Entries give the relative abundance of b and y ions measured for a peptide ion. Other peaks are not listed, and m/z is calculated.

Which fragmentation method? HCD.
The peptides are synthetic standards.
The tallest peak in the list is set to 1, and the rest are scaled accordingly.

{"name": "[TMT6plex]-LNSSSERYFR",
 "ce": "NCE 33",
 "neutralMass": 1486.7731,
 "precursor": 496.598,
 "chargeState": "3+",
 "peaks": [[175.119, 1.000, "y1"], [321.180, 0.630, "y4^2"], [322.187, 0.210, "y2"], [343.254, 0.240, "b1"], [385.701, 0.120, "y5^2"], [457.297, 0.450, "b2"], [485.251, 0.580, "y3"], [502.272, 0.560, "b7^2"], [516.249, 0.090, "y8^2"], [544.329, 0.530, "b3"], [573.270, 0.350, "y9^2"], [583.804, 0.310, "b8^2"], [631.361, 0.290, "b4"], [657.338, 0.700, "b9^2"], [718.393, 0.210, "b5"], [847.436, 0.230, "b6"]]}

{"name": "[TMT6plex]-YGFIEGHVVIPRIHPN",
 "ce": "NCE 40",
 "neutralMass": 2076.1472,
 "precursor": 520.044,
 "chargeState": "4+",
 "peaks": [[133.061, 0.110, "y1"], [230.114, 0.800, "y2"], [393.234, 0.180, "b1"], [394.568, 0.010, "y10^3"], [450.255, 0.640, "b2"], [473.285, 0.020, "y8^2"], [517.269, 0.270, "b7^2"], [522.819, 0.010, "y9^2"], [533.307, 0.060, "b12^3"], [566.803, 0.110, "b8^2"], [571.001, 0.020, "b13^3"], [591.349, 0.020, "y10^2"], [597.323, 1.000, "b3"], [616.337, 0.070, "b9^2"], [616.688, 0.020, "b14^3"], [636.358, 0.020, "y5"], [672.879, 0.020, "b10^2"], [710.407, 0.280, "b4"], [733.410, 0.180, "y6"], [799.456, 0.030, "b12^2"], [839.450, 0.190, "b5"], [846.494, 0.090, "y7"], [896.472, 0.360, "b6"], [945.563, 0.120, "y8"], [1044.631, 0.070, "y9"]]}

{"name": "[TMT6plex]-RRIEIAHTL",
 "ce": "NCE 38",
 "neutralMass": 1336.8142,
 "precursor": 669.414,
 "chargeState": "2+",
 "peaks": [[233.150, 0.200, "y2"], [370.208, 0.270, "y3"], [386.271, 0.110, "b1"], [392.753, 0.430, "b4^2"], [441.246, 0.080, "y4"], [449.295, 0.100, "b5^2"], [484.814, 0.360, "b6^2"], [542.372, 0.080, "b2"], [553.343, 1.000, "b7^2"], [554.330, 0.170, "y5"], [603.867, 0.270, "b8^2"], [655.456, 0.050, "b3"], [784.499, 0.140, "b4"], [897.583, 0.060, "b5"], [968.620, 0.170, "b6"]]}

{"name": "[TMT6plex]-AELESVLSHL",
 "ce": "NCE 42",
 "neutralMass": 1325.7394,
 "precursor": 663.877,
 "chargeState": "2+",
 "peaks": [[269.161, 0.720, "y2"], [301.207, 0.170, "b1"], [356.193, 0.240, "y3"], [430.250, 0.490, "b2"], [469.277, 0.030, "y4"], [543.334, 0.310, "b3"], [672.377, 0.590, "b4"], [759.409, 1.000, "b5"], [858.477, 0.420, "b6"], [971.561, 0.170, "b7"], [1058.593, 0.060, "b8"]]}

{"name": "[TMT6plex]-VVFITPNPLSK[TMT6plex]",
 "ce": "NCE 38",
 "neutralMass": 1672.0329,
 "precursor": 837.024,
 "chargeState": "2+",
 "peaks": [[329.239, 1.000, "b1"], [376.276, 0.280, "y1"], [394.247, 0.020, "y5^2"], [428.307, 0.710, "b2"], [442.774, 0.010, "y6^2"], [463.308, 0.300, "y2"], [493.298, 0.010, "y7^2"], [575.375, 0.550, "b3"], [576.392, 0.110, "y3"], [673.445, 0.410, "y4"], [688.460, 0.300, "b4"], [787.488, 0.050, "y5"], [789.507, 0.240, "b5"], [884.540, 0.400, "y6"], [985.588, 0.160, "y7"], [1000.603, 0.060, "b7"], [1098.672, 0.060, "y8"], [1245.740, 0.070, "y9"], [1344.809, 0.030, "y10"]]}

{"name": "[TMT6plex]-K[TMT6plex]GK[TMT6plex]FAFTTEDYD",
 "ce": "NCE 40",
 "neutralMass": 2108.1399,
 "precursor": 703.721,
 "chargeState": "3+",
 "peaks": [[134.045, 0.204, "y1"], [294.218, 0.143, "b1^2"], [297.108, 0.674, "y2"], [501.357, 0.265, "b3^2"], [574.892, 0.490, "b4^2"], [587.428, 0.224, "b1"], [610.410, 1.000, "b5^2"], [683.944, 0.775, "b6^2"], [734.468, 0.449, "b7^2"], [784.992, 0.224, "b8^2"], [849.513, 0.224, "b9^2"], [907.027, 0.918, "b10^2"]]}

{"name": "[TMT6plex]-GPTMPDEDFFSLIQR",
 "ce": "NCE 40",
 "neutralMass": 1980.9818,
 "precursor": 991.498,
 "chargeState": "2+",
 "peaks": [[175.119, 1.000, "y1"], [287.192, 0.800, "b1"], [303.178, 0.150, "y2"], [384.244, 0.060, "b2"], [416.262, 0.070, "y3"], [485.292, 0.580, "b3"], [616.333, 0.630, "b4"], [763.446, 0.090, "y6"], [828.412, 0.220, "b6"], [910.515, 0.650, "y7"], [957.455, 0.070, "b7"], [1025.542, 0.100, "y8"], [1072.482, 0.450, "b8"], [1154.584, 0.260, "y9"], [1219.550, 0.120, "b9"], [1269.611, 0.030, "y10"], [1366.664, 0.220, "y11"], [1453.651, 0.020, "b11"], [1497.704, 0.020, "y12"], [1695.805, 0.020, "y14"], [1807.877, 0.030, "b14"]]}

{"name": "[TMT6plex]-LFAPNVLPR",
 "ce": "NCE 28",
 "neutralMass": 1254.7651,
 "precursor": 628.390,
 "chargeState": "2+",
 "peaks": [[175.119, 0.090, "y1"], [272.172, 0.220, "y2"], [343.254, 0.860, "b1"], [385.256, 0.070, "y3"], [490.323, 0.350, "b2"], [561.360, 0.580, "b3"], [695.420, 0.580, "y6"], [766.457, 0.380, "y7"], [772.456, 0.270, "b5"], [871.524, 0.370, "b6"], [913.525, 1.000, "y8"], [984.608, 0.660, "b7"]]}